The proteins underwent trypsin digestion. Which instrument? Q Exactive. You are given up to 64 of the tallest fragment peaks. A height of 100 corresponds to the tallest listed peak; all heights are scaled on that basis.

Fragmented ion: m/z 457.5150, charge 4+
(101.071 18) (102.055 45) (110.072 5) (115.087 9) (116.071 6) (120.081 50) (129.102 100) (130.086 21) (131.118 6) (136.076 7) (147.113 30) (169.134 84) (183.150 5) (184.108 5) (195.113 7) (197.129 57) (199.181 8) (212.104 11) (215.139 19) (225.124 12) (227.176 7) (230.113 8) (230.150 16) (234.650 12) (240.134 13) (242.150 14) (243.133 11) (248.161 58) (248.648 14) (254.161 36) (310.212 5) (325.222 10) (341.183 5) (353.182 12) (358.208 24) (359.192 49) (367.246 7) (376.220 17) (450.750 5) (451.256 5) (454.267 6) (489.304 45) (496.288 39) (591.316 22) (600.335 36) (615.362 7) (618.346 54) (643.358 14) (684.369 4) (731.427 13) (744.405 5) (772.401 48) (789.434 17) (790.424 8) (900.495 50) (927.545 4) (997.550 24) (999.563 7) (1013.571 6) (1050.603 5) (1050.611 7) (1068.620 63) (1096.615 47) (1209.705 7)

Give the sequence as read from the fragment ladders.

The precursor appears at m/z 457.5150 with charge 4+; its neutral mass is 1826.031 Da.

Beginning at water plus a proton (19.018), read the y ions from the C-terminus:
y1 147.113: +128.095 = K
y2 248.161: +101.048 = T
y3 376.220: +128.059 = Q
y4 489.304: +113.084 = L/I
y5 618.346: +129.042 = E
y6 731.427: +113.081 = L/I
y8 927.545: +196.118 = perhaps P + V (order unknown)
Last y -> MH+ (whole peptide): 899.49 = a stretch that the mass alone does not identify

The b series goes from the N-terminus, and its starting value is a proton (1.007):
b2 254.161: +253.154 = perhaps P + R (order unknown)
b3 367.246: +113.085 = L/I
b4 496.288: +129.042 = E
b5 643.358: +147.070 = F
b6 772.401: +129.043 = E
b7 900.495: +128.094 = K
b8 997.550: +97.055 = P
b9 1096.615: +99.065 = V
b10 1209.705: +113.090 = L/I

From these steps alone: {253.154}LEFEKPVLELQTK. L is written for L/I.

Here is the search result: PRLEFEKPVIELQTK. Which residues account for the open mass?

253.154 = PR (calculated 253.154)
Total: 1826.030 Da calculated, 1826.031 Da from the precursor.

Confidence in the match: 99%
Fragment matches: 101.071 -> imm. Q; 102.055 -> imm. E; 116.071 -> y2-NH3++; 120.081 -> imm. F; 129.102 -> y1-H2O; 130.086 -> y1-NH3; 147.113 -> y1; 169.134 -> internal PV-CO; 197.129 -> internal PV; 212.104 -> internal QT-H2O; 215.139 -> internal LE-CO; 225.124 -> internal LE-H2O; 230.113 -> internal QT; 230.150 -> y2-H2O; 240.134 -> b4-NH3++; 242.150 -> internal LQ; 243.133 -> internal LE; 248.161 -> y2; 248.648 -> b4++; 254.161 -> b2; 310.212 -> internal PVI; 325.222 -> internal KPV; 358.208 -> y3-H2O; 359.192 -> y3-NH3; 367.246 -> b3; 376.220 -> y3; 450.750 -> b7++; 451.256 -> b7++ isotope; 454.267 -> internal EKPV; 489.304 -> y4; 496.288 -> b4; 600.335 -> y5-H2O; 615.362 -> a5; 618.346 -> y5; 643.358 -> b5; 731.427 -> y6; 744.405 -> a6; 772.401 -> b6; 900.495 -> b7; 927.545 -> y8; 997.550 -> b8; 1068.620 -> a9; 1096.615 -> b9; 1209.705 -> b10